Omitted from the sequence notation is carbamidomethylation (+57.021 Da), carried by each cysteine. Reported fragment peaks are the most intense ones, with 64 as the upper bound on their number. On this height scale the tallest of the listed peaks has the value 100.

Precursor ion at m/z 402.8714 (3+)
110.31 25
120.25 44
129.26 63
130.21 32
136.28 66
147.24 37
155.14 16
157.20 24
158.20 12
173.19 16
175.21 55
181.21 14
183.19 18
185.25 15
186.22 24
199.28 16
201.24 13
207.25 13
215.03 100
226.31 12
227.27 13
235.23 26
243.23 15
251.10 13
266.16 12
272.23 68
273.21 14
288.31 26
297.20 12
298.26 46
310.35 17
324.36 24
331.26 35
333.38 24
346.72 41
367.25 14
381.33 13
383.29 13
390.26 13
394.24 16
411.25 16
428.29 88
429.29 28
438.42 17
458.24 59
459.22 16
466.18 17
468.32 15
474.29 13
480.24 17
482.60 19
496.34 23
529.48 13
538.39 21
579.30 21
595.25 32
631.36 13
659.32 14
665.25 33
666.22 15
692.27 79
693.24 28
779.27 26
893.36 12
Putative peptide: LEANSPHWPR
Confidence: 99%
Mods: none
Elemental formula: C54H79N17O15
Error: -1.5 ppm
Intensity explained: 42%
Neutral mass: 1205.592 Da
Matched peaks:
215.03,a2
428.29,b4
692.27,y5
272.23,y2
458.24,y3
175.21,y1
346.72,y5++
595.25,y4
693.24,y5 isotope
429.29,b4 isotope
779.27,y6
482.60,y8++
459.22,y3 isotope
411.25,b4-NH3
468.32,b8++
243.23,b2
390.26,y6++
893.36,y7

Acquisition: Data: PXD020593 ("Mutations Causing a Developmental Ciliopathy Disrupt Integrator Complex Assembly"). Species listed for the study: Drosophila melanogaster and Homo sapiens. The protease here was trypsin. Source instrument: Orbitrap Fusion. Fragment m/z values are accurate only to about 0.5.